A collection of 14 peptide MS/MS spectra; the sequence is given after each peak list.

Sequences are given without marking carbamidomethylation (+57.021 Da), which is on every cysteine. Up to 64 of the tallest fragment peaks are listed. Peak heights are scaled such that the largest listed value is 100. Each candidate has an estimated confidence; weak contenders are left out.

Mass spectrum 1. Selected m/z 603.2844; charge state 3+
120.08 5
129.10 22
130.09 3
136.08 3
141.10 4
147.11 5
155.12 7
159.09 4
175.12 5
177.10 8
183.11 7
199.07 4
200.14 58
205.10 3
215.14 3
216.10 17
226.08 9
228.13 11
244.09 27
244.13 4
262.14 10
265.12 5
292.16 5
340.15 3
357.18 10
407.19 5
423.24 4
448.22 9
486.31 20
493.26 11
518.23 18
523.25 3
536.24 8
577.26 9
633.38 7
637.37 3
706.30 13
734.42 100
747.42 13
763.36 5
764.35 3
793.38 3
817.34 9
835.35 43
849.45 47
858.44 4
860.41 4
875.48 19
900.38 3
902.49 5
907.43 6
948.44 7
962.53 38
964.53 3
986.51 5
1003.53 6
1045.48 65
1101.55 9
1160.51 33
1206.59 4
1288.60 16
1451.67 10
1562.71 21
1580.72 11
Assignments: [(129.10, "y1-H2O"), (130.09, "y1-NH3"), (136.08, "imm(Y)"), (147.11, "y1"), (159.09, "imm(W)"), (200.14, "a2"), (216.10, "y3-NH3++"), (228.13, "b2"), (244.13, "y2-H2O"), (262.14, "y2"), (292.16, "int. YK"), (340.15, "b3-NH3"), (357.18, "b3"), (407.19, "int. YKD"), (448.22, "y3"), (523.25, "y8++"), (536.24, "int. EYKD"), (577.26, "y4"), (706.30, "y5"), (763.36, "b6"), (817.34, "y6-H2O"), (835.35, "y6"), (860.41, "b7"), (948.44, "y7"), (1045.48, "y8"), (1160.51, "y9"), (1288.60, "y10"), (1451.67, "y11"), (1562.71, "y12-H2O"), (1580.72, "y12")]
Shortlist: {"NIEYKDPIEEEWDK": "99%"}
Precursor mass error: +0.1 ppm
Bond coverage: 12 of 13
Measured neutral mass: 1806.831 Da

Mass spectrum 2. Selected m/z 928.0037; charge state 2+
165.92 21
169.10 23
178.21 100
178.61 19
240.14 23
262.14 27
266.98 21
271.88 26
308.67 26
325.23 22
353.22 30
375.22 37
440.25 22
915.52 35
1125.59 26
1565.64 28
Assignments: [(240.14, "int. PAA"), (262.14, "y2"), (325.23, "a4"), (353.22, "b4"), (375.22, "y3"), (440.25, "b5"), (915.52, "y8"), (1125.59, "b11")]
Shortlist: {"LPAASLCNIANILEIDK": "90%"}
Precursor mass error: +0.4 ppm
Bond coverage: 6 of 16
Measured neutral mass: 1853.993 Da

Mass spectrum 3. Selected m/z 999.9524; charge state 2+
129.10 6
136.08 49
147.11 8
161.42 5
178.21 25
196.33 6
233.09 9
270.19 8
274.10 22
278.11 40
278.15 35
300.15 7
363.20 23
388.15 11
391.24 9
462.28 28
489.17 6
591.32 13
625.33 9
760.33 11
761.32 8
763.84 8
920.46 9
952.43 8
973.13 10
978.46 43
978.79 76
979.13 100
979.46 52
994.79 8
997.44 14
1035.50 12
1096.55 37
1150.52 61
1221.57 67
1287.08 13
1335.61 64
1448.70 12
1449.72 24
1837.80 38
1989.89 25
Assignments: [(129.10, "y1-H2O"), (136.08, "imm(Y)"), (147.11, "y1"), (274.10, "int. SGE"), (278.11, "b2"), (278.15, "y2"), (300.15, "int. GEL"), (388.15, "int. NSGE"), (391.24, "y3"), (462.28, "y4"), (591.32, "y5"), (760.33, "b7-H2O"), (761.32, "b7-NH3"), (1035.50, "y9"), (1150.52, "y10"), (1221.57, "y11"), (1335.61, "y12"), (1448.70, "y13")]
Shortlist: {"YNSGELNADDTEVEAIMK": "99%"}
Precursor mass error: +0.7 ppm
Bond coverage: 11 of 17
Measured neutral mass: 1997.890 Da

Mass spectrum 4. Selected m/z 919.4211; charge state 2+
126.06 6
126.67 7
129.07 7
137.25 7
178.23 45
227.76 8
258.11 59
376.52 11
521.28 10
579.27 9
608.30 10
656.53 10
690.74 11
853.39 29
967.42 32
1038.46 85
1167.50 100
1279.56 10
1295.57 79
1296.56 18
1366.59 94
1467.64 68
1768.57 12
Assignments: [(129.07, "b2"), (258.11, "b3"), (608.30, "y6"), (853.39, "y8"), (967.42, "y9"), (1038.46, "y10"), (1167.50, "y11"), (1295.57, "y12"), (1366.59, "y13"), (1467.64, "y14")]
Shortlist: {"AGELTAQEANNMSATSSR": "99%"}
Precursor mass error: +0.2 ppm
Bond coverage: 10 of 17
Measured neutral mass: 1836.828 Da

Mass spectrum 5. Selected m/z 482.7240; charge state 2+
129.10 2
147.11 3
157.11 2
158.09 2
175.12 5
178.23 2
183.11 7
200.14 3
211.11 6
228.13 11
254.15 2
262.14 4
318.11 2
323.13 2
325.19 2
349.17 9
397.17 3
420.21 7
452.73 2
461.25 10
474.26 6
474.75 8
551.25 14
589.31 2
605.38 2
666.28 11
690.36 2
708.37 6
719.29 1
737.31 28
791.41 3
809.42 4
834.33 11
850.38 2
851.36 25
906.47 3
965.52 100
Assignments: [(129.10, "y1-H2O"), (147.11, "y1"), (200.14, "a2"), (211.11, "b2-NH3"), (228.13, "b2"), (262.14, "y2"), (318.11, "int. ADM"), (349.17, "y3"), (397.17, "b4-NH3"), (420.21, "y4"), (551.25, "y5"), (666.28, "y6"), (737.31, "y7"), (834.33, "y8-NH3"), (851.36, "y8")]
Shortlist: {"LNADMASDK": "99%"}
Precursor mass error: +0.3 ppm
Bond coverage: 8 of 8
Measured neutral mass: 963.433 Da

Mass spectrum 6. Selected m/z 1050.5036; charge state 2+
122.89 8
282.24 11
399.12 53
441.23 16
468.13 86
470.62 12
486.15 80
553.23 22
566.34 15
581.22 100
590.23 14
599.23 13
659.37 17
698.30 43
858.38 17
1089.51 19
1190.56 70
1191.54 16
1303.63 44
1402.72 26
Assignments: [(399.12, "b4"), (468.13, "b5-H2O"), (486.15, "b5"), (581.22, "b6-H2O"), (599.23, "b6"), (659.37, "y6"), (698.30, "b7"), (1089.51, "y10"), (1190.56, "y11"), (1303.63, "y12"), (1402.72, "y13")]
Shortlist: {"(-17.03)-QGDDSIVVITGDEENVLDAK": "90%"}
Precursor mass error: +1.0 ppm
Bond coverage: 8 of 19
Measured neutral mass: 2098.993 Da

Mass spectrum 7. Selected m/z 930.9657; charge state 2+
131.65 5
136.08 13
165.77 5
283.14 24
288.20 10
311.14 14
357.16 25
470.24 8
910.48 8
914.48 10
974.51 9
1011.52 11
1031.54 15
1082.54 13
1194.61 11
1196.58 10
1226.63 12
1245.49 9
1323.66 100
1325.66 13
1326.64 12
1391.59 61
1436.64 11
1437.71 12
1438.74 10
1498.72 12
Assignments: [(136.08, "imm(Y)"), (283.14, "a2"), (311.14, "b2"), (910.48, "y8"), (1011.52, "y9"), (1082.54, "y10"), (1226.63, "y12"), (1323.66, "y13"), (1437.71, "y14")]
Shortlist: {"FYINPGSATGAYSPLFR": "90%"}
Precursor mass error: -2.0 ppm
Bond coverage: 7 of 16
Measured neutral mass: 1859.917 Da

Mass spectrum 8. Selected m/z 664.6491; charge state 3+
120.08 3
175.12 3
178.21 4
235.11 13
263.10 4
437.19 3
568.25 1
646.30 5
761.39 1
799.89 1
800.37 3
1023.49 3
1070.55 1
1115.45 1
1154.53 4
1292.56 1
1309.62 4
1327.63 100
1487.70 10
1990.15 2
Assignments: [(120.08, "imm(F)"), (235.11, "a2"), (263.10, "b2"), (646.30, "y10++"), (761.39, "y6"), (800.37, "y13-NH3++"), (1023.49, "y8"), (1154.53, "y9"), (1487.70, "y12")]
Shortlist: {"DFIEPVHMFDYNHISK": "90%"}
Precursor mass error: +0.4 ppm
Bond coverage: 6 of 15
Measured neutral mass: 1990.925 Da

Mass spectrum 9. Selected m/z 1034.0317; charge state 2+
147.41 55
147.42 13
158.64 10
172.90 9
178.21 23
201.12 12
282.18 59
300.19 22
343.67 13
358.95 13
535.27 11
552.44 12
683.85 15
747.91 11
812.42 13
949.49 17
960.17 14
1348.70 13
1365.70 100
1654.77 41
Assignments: [(201.12, "b2"), (282.18, "b3-H2O"), (300.19, "b3"), (683.85, "b13-H2O++"), (812.42, "y6"), (949.49, "y7"), (1365.70, "y11"), (1654.77, "y14")]
Shortlist: {"LSVLSSDPTFAHEFFNKK": "90%"}
Precursor mass error: +0.8 ppm
Bond coverage: 6 of 17
Measured neutral mass: 2066.049 Da

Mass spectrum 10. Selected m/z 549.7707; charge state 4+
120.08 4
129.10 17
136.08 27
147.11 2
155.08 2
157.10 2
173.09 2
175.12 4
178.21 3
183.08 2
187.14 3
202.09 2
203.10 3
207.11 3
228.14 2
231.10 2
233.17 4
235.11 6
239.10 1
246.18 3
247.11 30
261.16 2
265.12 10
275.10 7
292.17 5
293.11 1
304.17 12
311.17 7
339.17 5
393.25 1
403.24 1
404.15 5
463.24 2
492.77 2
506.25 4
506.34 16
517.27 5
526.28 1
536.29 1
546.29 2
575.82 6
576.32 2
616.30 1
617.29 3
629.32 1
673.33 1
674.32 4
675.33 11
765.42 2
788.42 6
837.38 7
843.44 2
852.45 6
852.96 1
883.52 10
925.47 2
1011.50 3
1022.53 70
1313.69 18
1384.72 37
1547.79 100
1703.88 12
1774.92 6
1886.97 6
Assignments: [(129.10, "int. GV-CO"), (136.08, "imm(Y)"), (157.10, "int. GV"), (175.12, "y1"), (207.11, "int. YA-CO"), (228.14, "int. AGV"), (235.11, "int. YA"), (265.12, "a2"), (275.10, "b2-H2O"), (292.17, "int. YK"), (293.11, "b2"), (304.17, "y2"), (404.15, "b3-H2O"), (463.24, "y7++"), (526.28, "int. YKPH"), (546.29, "y4"), (575.82, "y9++"), (675.33, "y5"), (788.42, "y6"), (843.44, "y14-H2O++"), (852.45, "y14++"), (925.47, "y7"), (1011.50, "b17++"), (1022.53, "y8"), (1313.69, "y10"), (1384.72, "y11"), (1547.79, "y12"), (1703.88, "y14"), (1774.92, "y15")]
Shortlist: {"EYEAGVYAYKPHIEELER": "99%"}
Precursor mass error: +0.1 ppm
Bond coverage: 14 of 17
Measured neutral mass: 2195.054 Da

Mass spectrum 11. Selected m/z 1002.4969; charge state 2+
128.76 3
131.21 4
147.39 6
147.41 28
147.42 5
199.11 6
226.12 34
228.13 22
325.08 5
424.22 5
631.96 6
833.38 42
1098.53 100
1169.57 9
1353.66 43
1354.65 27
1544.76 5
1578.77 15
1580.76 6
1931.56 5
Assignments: [(199.11, "int. PT"), (226.12, "int. QP"), (228.13, "b2"), (424.22, "int. QPTP"), (833.38, "y7"), (1098.53, "y10"), (1169.57, "y11"), (1353.66, "y13"), (1578.77, "y15")]
Shortlist: {"VQPTPQPSAPPAPQQDMSK": "90%"}
Precursor mass error: +0.5 ppm
Bond coverage: 6 of 18
Measured neutral mass: 2002.979 Da

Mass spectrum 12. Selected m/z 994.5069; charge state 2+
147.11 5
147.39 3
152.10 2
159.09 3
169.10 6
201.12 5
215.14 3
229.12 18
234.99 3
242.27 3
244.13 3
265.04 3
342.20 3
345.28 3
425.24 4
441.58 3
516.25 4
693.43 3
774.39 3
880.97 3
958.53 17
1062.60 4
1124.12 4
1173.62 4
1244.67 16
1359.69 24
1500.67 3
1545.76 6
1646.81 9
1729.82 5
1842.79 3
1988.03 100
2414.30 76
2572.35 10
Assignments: [(147.11, "y1"), (159.09, "imm(W)"), (201.12, "a2"), (229.12, "b2"), (342.20, "b3"), (425.24, "b4-H2O"), (958.53, "y8"), (1173.62, "y10"), (1244.67, "y11"), (1359.69, "y12"), (1545.76, "y13"), (1646.81, "y14")]
Shortlist: {"VELTWDATNPNRTETIK": "99%"}
Precursor mass error: -0.9 ppm
Bond coverage: 8 of 16
Measured neutral mass: 1986.999 Da

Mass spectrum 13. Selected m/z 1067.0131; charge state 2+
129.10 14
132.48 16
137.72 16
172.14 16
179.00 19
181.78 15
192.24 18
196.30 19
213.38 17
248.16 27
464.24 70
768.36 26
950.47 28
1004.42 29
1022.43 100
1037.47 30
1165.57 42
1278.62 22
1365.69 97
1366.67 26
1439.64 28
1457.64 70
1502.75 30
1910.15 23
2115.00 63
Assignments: [(129.10, "y1-H2O"), (248.16, "y2"), (464.24, "y4"), (768.36, "b7"), (950.47, "b9-H2O"), (1165.57, "y11"), (1365.69, "y13"), (1439.64, "b14-H2O"), (1457.64, "b14"), (1502.75, "y14")]
Shortlist: {"ETSLEAHSISEASDIVSETK": "90%"}
Precursor mass error: -0.2 ppm
Bond coverage: 6 of 19
Measured neutral mass: 2132.012 Da

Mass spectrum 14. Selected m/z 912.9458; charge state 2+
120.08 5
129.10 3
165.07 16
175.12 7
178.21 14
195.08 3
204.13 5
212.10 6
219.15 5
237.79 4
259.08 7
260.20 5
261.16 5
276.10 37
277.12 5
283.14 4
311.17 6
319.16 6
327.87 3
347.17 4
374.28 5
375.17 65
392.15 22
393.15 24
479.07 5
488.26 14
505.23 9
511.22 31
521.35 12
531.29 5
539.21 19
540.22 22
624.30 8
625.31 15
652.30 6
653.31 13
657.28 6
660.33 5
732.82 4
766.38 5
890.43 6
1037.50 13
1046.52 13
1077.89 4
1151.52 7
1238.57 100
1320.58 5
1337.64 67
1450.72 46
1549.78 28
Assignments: [(120.08, "imm(F)"), (175.12, "y1"), (212.10, "b2-CH4SO"), (259.08, "b2-NH3"), (276.10, "b2"), (311.17, "b3-CH4SO"), (347.17, "a3"), (375.17, "b3"), (488.26, "b4"), (531.29, "y4"), (660.33, "y5"), (766.38, "y13-H2O++"), (890.43, "y7"), (1037.50, "y8"), (1151.52, "y9"), (1238.57, "y10"), (1320.58, "y11-NH3"), (1337.64, "y11"), (1450.72, "y12"), (1549.78, "y13")]
Shortlist: {"M(+15.99)QVLVSNFTEEQLDR": "99%"}
Precursor mass error: +2.6 ppm
Bond coverage: 10 of 14
Measured neutral mass: 1823.877 Da

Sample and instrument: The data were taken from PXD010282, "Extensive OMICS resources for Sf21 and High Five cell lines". Organisms in this study: Spodoptera frugiperda and Trichoplusia ni. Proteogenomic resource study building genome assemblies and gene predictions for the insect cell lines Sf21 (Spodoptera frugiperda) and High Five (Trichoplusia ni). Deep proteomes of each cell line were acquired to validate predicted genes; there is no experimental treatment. The proteins were cleaved with trypsin. Processing: isotope clusters collapsed and converted to charge 1; other peaks left as measured.